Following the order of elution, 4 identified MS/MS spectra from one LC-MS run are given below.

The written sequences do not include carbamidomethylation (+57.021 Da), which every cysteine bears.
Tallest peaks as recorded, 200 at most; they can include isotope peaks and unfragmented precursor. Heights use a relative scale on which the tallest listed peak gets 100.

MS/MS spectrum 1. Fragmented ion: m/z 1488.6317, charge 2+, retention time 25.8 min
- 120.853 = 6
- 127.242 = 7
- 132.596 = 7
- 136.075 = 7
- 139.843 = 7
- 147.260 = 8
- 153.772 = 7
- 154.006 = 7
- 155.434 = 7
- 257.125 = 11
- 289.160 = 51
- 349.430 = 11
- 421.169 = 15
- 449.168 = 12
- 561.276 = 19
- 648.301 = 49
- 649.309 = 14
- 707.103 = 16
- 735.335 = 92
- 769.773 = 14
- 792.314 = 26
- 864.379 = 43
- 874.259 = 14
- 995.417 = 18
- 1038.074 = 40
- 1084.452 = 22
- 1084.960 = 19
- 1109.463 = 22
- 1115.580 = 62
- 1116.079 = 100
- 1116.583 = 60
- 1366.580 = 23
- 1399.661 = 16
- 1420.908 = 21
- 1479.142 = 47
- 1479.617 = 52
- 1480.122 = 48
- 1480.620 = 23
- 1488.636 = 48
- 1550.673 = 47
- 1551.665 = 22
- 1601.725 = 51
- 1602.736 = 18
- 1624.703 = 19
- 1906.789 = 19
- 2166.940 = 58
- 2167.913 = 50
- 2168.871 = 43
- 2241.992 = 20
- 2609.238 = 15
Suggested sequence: QSSYSQQPYNNQGQQQNMESSGSQGGR at M+1 - 85%; or other - 15%
Formula: C117H179N41O49S
Organism: Homo sapiens
Labelled peaks: y3 at 289.16, y6 at 561.28, y7 at 648.30, y8 at 735.34, y9 at 864.38, y10 at 995.42, y11 at 1109.46, y15 at 1550.67, y18 at 1906.79, y20 at 2166.94, b4-NH3 at 449.17, b7-NH3 at 792.31, prec-H2O^2 at 1479.14, prec-NH3^2 at 1479.62, internal QQ at 257.13, imm. Y at 136.08, y7 M+1 at 649.31, prec-NH3^2 M+1 at 1480.12, prec-NH3^2 M+2 at 1480.62, y15 M+1 at 1551.67

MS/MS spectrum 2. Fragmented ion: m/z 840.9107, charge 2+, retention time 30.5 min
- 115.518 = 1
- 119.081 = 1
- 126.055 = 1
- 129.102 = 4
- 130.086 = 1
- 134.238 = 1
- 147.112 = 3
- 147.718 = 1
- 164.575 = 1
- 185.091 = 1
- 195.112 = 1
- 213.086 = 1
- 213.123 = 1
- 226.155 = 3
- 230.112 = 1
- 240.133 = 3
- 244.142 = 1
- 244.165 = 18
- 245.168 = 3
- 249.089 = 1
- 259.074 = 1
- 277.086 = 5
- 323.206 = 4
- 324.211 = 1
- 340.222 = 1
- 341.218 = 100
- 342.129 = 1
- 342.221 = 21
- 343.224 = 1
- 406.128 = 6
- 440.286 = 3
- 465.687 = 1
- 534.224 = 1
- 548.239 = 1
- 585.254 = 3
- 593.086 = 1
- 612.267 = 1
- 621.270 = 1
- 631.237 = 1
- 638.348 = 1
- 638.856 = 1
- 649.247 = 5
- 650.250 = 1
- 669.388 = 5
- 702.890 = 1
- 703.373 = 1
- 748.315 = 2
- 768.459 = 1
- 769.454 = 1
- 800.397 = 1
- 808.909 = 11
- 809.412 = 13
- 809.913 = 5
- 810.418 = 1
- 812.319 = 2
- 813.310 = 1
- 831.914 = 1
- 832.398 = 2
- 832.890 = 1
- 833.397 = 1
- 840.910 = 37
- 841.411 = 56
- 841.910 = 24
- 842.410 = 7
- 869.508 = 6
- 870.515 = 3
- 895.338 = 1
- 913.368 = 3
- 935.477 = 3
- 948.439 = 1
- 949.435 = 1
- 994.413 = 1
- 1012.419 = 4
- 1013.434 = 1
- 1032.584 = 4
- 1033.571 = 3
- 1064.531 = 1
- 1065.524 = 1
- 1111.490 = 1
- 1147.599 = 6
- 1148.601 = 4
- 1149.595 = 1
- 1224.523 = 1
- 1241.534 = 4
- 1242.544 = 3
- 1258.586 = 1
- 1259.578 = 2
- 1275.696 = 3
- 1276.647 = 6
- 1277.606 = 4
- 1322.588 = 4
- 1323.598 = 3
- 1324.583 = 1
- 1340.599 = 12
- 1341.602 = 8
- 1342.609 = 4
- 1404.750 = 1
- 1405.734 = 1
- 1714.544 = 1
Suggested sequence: M[Oxidation]EEKDYTVTQVPPK - 99%
Formula: C73H117N17O26S
Precursor error: -0.5 ppm
Organism: Homo sapiens
Labelled peaks: y1 at 147.11, y2 at 244.17, y3 at 341.22, y4 at 440.29, y6 at 669.39, y7 at 768.46, y8 at 869.51, y9 at 1032.58, y10 at 1147.60, y11 at 1275.70, y11^2 at 638.35, y12 at 1404.75, b2 at 277.09, b3 at 406.13, b4 at 534.22, b5 at 649.25, b6 at 812.32, b7 at 913.37, b8 at 1012.42, b10 at 1241.53, b10^2 at 621.27, b11 at 1340.60, y1-H2O at 129.10, y1-NH3 at 130.09, y2-H2O at 226.16, y3-H2O at 323.21, b2-CH4SO at 213.09, b2-H2O at 259.07, b3-CH4SO at 342.13, b5-CH4SO at 585.25, b5-H2O at 631.24, b6-CH4SO at 748.32, b7-H2O at 895.34, b8-H2O at 994.41, b9-H2O^2 at 548.24, b10-NH3 at 1224.52, b10-H2O^2 at 612.27, b11-H2O at 1322.59, a2 at 249.09, prec-CH4SO^2 at 808.91, prec-H2O^2 at 831.91, prec-NH3^2 at 832.40, prec^2 at 840.91, internal PP at 195.11, internal TQ at 230.11, y2 M+1 at 245.17, y3-H2O M+1 at 324.21, y3 M+1 at 342.22, y3 M+2 at 343.22, b5 M+1 at 650.25, prec-CH4SO^2 M+1 at 809.41, prec-CH4SO^2 M+2 at 809.91, prec-CH4SO^2 M+3 at 810.42, prec^2 M+1 at 841.41, prec^2 M+2 at 841.91, prec^2 M+3 at 842.41, y8 M+1 at 870.52, y10 M+1 at 1148.60, y10 M+2 at 1149.60, b10 M+1 at 1242.54, b11-H2O M+1 at 1323.60, b11 M+1 at 1341.60, b11 M+2 at 1342.61

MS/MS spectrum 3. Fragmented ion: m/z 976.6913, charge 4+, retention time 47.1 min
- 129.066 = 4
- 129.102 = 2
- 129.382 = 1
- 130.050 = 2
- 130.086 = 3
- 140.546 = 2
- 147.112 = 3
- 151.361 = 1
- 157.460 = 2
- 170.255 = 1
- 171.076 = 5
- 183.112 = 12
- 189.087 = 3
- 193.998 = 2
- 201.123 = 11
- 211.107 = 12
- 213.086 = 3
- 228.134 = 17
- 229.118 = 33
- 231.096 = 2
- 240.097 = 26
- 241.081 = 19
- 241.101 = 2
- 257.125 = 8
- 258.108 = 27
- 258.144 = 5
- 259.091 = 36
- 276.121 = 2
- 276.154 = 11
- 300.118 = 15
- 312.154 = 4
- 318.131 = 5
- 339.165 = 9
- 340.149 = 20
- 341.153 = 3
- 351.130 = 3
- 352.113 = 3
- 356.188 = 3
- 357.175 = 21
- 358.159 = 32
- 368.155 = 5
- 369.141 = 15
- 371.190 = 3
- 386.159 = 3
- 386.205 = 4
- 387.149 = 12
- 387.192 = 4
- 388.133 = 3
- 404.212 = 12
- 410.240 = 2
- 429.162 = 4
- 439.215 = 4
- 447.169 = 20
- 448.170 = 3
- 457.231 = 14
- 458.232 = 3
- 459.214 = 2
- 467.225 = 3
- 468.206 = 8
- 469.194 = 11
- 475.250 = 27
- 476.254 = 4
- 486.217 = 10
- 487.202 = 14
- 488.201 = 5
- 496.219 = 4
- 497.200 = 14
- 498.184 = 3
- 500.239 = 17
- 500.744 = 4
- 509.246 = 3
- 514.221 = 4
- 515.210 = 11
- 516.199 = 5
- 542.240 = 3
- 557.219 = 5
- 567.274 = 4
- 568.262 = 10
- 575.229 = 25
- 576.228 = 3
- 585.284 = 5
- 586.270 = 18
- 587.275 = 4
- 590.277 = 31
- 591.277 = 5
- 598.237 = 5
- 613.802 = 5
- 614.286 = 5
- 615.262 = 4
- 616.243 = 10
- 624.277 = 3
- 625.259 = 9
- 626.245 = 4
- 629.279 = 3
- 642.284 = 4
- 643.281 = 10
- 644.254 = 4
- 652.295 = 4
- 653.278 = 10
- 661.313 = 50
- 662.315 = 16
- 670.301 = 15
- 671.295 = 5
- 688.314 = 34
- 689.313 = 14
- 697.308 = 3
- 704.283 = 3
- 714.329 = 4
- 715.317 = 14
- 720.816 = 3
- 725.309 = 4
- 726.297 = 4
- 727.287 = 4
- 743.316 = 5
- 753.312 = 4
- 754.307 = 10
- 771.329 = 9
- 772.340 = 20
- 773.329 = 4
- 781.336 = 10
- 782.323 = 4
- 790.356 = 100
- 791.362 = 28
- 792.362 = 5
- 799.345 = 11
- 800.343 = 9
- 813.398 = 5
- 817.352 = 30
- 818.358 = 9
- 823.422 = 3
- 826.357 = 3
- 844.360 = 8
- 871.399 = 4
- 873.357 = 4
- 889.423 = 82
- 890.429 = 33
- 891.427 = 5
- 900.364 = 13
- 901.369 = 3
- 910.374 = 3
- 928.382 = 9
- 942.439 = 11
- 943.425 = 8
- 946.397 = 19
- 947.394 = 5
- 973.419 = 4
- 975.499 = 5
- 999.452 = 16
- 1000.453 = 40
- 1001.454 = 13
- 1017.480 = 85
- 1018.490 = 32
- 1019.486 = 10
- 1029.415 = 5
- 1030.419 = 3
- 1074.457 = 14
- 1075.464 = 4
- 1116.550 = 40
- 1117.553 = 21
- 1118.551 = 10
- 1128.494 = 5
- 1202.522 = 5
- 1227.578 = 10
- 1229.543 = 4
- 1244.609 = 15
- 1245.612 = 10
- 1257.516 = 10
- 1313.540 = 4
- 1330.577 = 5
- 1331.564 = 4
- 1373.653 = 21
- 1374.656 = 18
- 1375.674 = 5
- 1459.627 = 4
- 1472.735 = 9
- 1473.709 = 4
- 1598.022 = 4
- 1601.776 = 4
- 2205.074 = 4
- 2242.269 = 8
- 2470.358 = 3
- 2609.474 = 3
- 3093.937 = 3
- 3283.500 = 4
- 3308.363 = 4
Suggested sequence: STEEQLEEQQQQEEEVEEVEVEQVQVEADAQEK at M+1 - 90%
Formula: C159H252N42O72
Organism: Homo sapiens
Labelled peaks: y1 at 147.11, y2 at 276.15, y3 at 404.21, y4 at 475.25, y5 at 590.28, y6 at 661.31, y7 at 790.36, y8 at 889.42, y9 at 1017.48, y9^2 at 509.25, y10 at 1116.55, y11 at 1244.61, y12 at 1373.65, b2 at 189.09, b3 at 318.13, b4 at 447.17, b5 at 575.23, b6 at 688.31, b7 at 817.35, b8 at 946.40, b9 at 1074.46, b10 at 1202.52, b11 at 1330.58, y1-H2O at 129.10, y1-NH3 at 130.09, y2-H2O at 258.14, y3-H2O at 386.21, y7-H2O at 772.34, y7-NH3 at 773.33, y9-NH3 at 1000.45, y9-H2O^2 at 500.24, y11-NH3 at 1227.58, y11-H2O^2 at 613.80, b2-H2O at 171.08, b3-H2O at 300.12, b4-H2O at 429.16, b5-H2O at 557.22, b6-H2O at 670.30, b7-H2O at 799.35, b8-H2O at 928.38, b11-NH3 at 1313.54, internal EV-CO at 201.12, internal EV-H2O at 211.11, internal TE-H2O at 213.09, internal QV at 228.13, internal EV at 229.12, internal TE at 231.10, internal EQ-H2O at 240.10, internal EE-H2O at 241.08, internal QQ at 257.13, internal EQ at 258.11, internal EE at 259.09, internal VEQ-H2O at 339.17, internal EEV-H2O at 340.15, internal VEQ at 357.18, internal EEV at 358.16, internal EEQ-H2O at 369.14, internal EQL at 371.19, internal EEQ at 387.15, internal EEE at 388.13, internal VEEV at 457.23, internal EVEQ at 486.22, internal EEEV at 487.20, internal TEEQ at 488.20, internal EQQQ at 514.22, internal EEQQ at 515.21, internal EQ-H2O M+1 at 241.10, internal EEV-H2O M+1 at 341.15, b4 M+1 at 448.17, internal VEEV M+1 at 458.23, y4 M+1 at 476.25, y9-H2O^2 M+1 at 500.74, b5 M+1 at 576.23, y5 M+1 at 591.28, y6 M+1 at 662.32, b6 M+1 at 689.31, y7 M+1 at 791.36, y7 M+2 at 792.36, b7-H2O M+1 at 800.34, b7 M+1 at 818.36, y8 M+1 at 890.43, y8 M+2 at 891.43, b8 M+1 at 947.39, y9-NH3 M+1 at 1001.45, y9 M+1 at 1018.49, y9 M+2 at 1019.49, b9 M+1 at 1075.46, y10 M+1 at 1117.55, y10 M+2 at 1118.55, y11 M+1 at 1245.61, y12 M+1 at 1374.66

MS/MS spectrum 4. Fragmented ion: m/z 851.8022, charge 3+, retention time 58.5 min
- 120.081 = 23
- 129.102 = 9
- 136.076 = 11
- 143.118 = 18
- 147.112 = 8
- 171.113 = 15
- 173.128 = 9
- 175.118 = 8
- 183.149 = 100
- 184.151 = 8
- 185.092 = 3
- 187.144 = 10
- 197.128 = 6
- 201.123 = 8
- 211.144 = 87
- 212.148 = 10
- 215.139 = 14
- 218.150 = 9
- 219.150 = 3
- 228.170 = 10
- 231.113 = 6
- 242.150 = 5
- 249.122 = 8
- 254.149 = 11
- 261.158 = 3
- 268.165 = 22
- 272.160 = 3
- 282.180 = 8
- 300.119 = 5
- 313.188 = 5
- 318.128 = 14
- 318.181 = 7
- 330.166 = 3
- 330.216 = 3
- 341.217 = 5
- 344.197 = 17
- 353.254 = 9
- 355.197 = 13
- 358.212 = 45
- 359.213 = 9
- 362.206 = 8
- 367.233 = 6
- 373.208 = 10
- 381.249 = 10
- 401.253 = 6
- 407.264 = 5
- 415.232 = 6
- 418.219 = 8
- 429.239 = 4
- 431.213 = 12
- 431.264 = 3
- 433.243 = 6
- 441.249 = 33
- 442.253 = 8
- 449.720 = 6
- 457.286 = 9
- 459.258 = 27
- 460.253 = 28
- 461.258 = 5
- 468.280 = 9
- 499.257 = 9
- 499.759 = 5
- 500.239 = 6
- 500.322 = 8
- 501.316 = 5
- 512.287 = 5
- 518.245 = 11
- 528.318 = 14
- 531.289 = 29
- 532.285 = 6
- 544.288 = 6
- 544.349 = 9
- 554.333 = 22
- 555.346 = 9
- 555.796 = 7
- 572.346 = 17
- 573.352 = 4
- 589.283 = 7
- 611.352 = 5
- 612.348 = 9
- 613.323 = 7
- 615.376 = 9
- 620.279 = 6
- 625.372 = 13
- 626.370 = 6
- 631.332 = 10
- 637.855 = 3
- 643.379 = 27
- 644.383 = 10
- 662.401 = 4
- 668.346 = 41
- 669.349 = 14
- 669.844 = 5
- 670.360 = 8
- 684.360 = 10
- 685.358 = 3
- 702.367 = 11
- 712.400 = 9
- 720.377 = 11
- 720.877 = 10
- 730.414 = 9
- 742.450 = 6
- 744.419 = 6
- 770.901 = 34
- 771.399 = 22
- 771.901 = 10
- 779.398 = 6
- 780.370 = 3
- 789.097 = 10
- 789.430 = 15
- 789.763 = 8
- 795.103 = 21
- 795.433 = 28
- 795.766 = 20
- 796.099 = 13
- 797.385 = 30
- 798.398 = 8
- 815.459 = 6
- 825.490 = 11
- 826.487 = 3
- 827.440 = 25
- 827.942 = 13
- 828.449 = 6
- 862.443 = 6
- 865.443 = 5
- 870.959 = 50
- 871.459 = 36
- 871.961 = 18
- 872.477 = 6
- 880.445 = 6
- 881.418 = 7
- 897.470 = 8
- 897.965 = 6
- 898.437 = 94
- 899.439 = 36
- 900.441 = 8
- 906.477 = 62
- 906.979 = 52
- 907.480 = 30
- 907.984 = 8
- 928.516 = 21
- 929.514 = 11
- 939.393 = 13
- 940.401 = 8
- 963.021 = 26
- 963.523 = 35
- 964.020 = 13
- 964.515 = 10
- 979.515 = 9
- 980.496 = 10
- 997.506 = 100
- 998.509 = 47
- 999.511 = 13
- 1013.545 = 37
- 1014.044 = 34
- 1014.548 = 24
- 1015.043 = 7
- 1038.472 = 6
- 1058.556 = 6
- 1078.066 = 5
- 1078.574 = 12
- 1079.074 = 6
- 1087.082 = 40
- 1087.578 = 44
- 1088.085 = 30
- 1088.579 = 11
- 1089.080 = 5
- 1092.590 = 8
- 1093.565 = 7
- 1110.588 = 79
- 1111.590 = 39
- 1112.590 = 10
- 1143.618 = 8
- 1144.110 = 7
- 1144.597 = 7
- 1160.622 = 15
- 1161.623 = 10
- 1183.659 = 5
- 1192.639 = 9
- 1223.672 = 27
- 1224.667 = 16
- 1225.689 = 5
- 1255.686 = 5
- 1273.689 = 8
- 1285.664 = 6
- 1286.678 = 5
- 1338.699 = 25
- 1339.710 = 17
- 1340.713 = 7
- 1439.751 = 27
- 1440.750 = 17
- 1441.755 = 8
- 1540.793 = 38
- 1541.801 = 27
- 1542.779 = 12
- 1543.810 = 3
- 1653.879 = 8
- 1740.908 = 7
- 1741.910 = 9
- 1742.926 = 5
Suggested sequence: VAPLFTLASITTDIIVTEHANQAK - 99%
Formula: C115H189N29O36
Precursor error: -0.1 ppm
Organism: Homo sapiens
Labelled peaks: y1 at 147.11, y2 at 218.15, y4 at 460.25, y5 at 531.29, y6 at 668.35, y7 at 797.39, y8 at 898.44, y8^2 at 449.72, y9 at 997.51, y9^2 at 499.26, y10 at 1110.59, y10^2 at 555.80, y11 at 1223.67, y12 at 1338.70, y13 at 1439.75, y13^2 at 720.38, y14 at 1540.79, y14^2 at 770.90, y15 at 1653.88, y15^2 at 827.44, y16 at 1740.91, y16^2 at 870.96, y17^2 at 906.48, y18^2 at 963.02, y19^2 at 1013.55, y20^2 at 1087.08, y21^2 at 1143.62, y22^3 at 795.10, b2 at 171.11, b3 at 268.17, b4 at 381.25, b5 at 528.32, b7 at 742.45, y1-H2O at 129.10, y2-NH3 at 201.12, y7-NH3 at 780.37, y8-NH3 at 881.42, y10-NH3 at 1093.57, y16-NH3^2 at 862.44, y17-H2O^2 at 897.47, y20-H2O^2 at 1078.07, y20-NH3^2 at 1078.57, b6-H2O at 611.35, a2 at 143.12, a4 at 353.25, a5 at 500.32, internal PL-CO at 183.15, internal TL-CO at 187.14, internal TL-H2O at 197.13, internal PL at 211.14, internal TL at 215.14, internal FT-H2O at 231.11, internal FT at 249.12, internal LAS-H2O at 254.15, internal LF at 261.16, internal LAS at 272.16, internal APL at 282.18, internal TTD-H2O at 300.12, internal TTD at 318.13, internal TDI at 330.17, internal LFT-H2O at 344.20, internal PLF at 358.21, internal LFT at 362.21, internal TLAS at 373.21, internal ITTD at 431.21, internal FTLA at 433.24, internal PLFT at 459.26, internal PLFTL at 572.35, internal PLFTLA at 643.38, imm. F at 120.08, internal PL-CO M+1 at 184.15, internal PL M+1 at 212.15, internal PLF M+1 at 359.21, y4 M+1 at 461.26, y9^2 M+1 at 499.76, internal PLFTL M+1 at 573.35, internal PLFTLA M+1 at 644.38, y6 M+1 at 669.35, y13^2 M+1 at 720.88, y14^2 M+1 at 771.40, y14^2 M+2 at 771.90, y22^3 M+1 at 795.43, y22^3 M+2 at 795.77, y22^3 M+3 at 796.10, y15^2 M+1 at 827.94, y15^2 M+2 at 828.45, y16^2 M+1 at 871.46, y16^2 M+2 at 871.96, y17-H2O^2 M+1 at 897.97, y8 M+1 at 899.44, y8 M+2 at 900.44, y17^2 M+1 at 906.98, y17^2 M+2 at 907.48, y17^2 M+3 at 907.98, y18^2 M+1 at 963.52, y18^2 M+2 at 964.02, y18^2 M+3 at 964.52, y9 M+1 at 998.51, y9 M+2 at 999.51, y19^2 M+1 at 1014.04, y19^2 M+2 at 1014.55, y19^2 M+3 at 1015.04, y20-NH3^2 M+1 at 1079.07, y20^2 M+1 at 1087.58, y20^2 M+2 at 1088.09, y20^2 M+3 at 1088.58, y10 M+1 at 1111.59, y10 M+2 at 1112.59, y21^2 M+1 at 1144.11, y11 M+1 at 1224.67, y12 M+1 at 1339.71, y12 M+2 at 1340.71, y13 M+1 at 1440.75, y13 M+2 at 1441.76, y14 M+1 at 1541.80, y16 M+1 at 1741.91, y16 M+2 at 1742.93

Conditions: Organism: Homo sapiens. Peptides were produced with trypsin as the protease. Fragmentation = HCD.